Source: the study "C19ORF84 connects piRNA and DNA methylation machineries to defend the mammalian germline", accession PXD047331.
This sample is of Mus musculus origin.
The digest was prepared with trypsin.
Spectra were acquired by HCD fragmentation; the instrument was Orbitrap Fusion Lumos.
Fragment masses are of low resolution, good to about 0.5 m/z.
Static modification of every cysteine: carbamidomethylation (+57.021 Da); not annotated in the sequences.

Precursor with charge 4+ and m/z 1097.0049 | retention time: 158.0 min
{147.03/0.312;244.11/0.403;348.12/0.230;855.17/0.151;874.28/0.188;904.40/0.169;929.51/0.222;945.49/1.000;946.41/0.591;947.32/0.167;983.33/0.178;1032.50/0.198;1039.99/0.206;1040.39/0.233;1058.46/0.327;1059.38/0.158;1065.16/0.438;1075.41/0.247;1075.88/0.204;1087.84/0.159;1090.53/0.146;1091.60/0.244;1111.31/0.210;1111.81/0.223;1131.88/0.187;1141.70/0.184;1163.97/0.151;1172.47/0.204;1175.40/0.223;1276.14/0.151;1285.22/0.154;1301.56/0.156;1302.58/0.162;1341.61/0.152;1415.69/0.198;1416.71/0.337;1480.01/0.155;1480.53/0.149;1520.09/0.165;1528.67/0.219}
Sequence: no reliable match
Neutral mass: 4383.990 Da